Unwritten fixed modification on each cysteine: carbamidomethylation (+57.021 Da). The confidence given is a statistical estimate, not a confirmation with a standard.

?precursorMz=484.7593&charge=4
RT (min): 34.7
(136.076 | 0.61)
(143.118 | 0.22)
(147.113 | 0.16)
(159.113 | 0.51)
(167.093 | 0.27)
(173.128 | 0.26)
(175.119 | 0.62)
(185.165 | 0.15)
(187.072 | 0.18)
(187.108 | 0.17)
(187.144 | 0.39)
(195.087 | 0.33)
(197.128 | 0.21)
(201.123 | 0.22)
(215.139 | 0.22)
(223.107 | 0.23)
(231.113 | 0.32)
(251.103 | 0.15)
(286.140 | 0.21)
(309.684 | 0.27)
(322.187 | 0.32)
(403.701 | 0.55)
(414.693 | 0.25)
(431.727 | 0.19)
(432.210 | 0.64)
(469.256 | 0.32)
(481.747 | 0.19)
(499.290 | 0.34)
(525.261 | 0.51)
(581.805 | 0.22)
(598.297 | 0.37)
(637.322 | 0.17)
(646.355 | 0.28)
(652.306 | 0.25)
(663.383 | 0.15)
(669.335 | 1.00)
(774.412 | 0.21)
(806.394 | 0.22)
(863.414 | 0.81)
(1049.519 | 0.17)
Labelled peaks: 175.119: y1 +R, 322.187: y2 +F, 469.256: y3 +F, 598.297: y4 +E, 669.335: y5 +A, 806.394: y6 +H, 403.701: y6^2, 863.414: y7 +G, 432.210: y7^2, 481.747: y8^2 +V, 1049.519: y9 +S, 525.261: y9^2, 581.805: y10^2 +L, 499.290: b5, 646.355: b6 +F, 774.412: b7 +Q, 652.306: y5-NH3, 637.322: y11-NH3^2, 159.113: int(SV-CO), 167.093: int(GH-CO), 173.128: int(LS-CO), 187.108: int(SV), 195.087: int(GH), 201.123: int(LS)
Proposed sequence: AGLKEFQLSVGHAEFFR
Reliability: very high
Next best: none in contention
Modifications: none; Formula: C90H134N24O24; Calculated mass: 1935.0003 Da; Matched intensity: 70%; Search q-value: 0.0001; Source protein: ATP phosphoribosyltransferase regulatory subunit (hisZ, C7G7R6); Protein positions: 153-169; Organism: Roseburia intestinalis; Observed mass: 1935.008 Da

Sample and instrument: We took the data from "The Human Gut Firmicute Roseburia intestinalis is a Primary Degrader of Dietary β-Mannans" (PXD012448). The specimen is from Roseburia intestinalis L1-82. Recorded for this sample: strain: L1-82; genome: PRJNA30005; medium: YCFA with 0.5% glucose; time: mid-exponential phase. Proteolytic enzyme: trypsin. Spectra from Q Exactive, fragmentation method HCD.